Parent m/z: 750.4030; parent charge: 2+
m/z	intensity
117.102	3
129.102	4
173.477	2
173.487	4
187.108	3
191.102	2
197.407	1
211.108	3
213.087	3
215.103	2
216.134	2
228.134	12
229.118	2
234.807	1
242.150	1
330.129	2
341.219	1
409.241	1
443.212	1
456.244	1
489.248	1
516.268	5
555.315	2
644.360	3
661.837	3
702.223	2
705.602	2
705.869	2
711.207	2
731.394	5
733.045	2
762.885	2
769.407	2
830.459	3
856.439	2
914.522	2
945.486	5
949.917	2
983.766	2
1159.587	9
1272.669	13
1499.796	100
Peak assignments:
| m/z | ion |
|---|---|
| 191.102 | y2 |
| 516.268 | y5 |
| 644.360 | y6 |
| 731.394 | y7 |
| 830.459 | y8 |
| 945.486 | y9 |
| 1159.587 | y11 |
| 1272.669 | y12 |
| 228.134 | b2 |
| 341.219 | b3 |
| 456.244 | b4 |
| 555.315 | b5 |
| 769.407 | b7 |
| 856.439 | b8 |
| 705.869 | b13^2+ |
| 211.108 | b2-17 |
| 1499.796 | p |
| 330.129 | internal-DVD |
| 443.212 | internal-IDVD |
Interpretation: VQIDVDVSKPDLTA (near certain)
Mass error: +2.4 ppm | Share of listed intensity explained: 79% | Residues whose order the peaks leave open: V1-Q2, P10-L12

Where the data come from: Sample organism: Homo sapiens. Experimental condition: run type: fraction series; strain: SK-N-MC expressing HLA-A*02:01; material: cells; health: Ewing sarcoma; treatment: untreated; extract: HLA class I peptides (bb7.2 immunoprecipitation); fraction: 10. There was no protease digestion in this experiment. The instrument in this experiment was Orbitrap Fusion.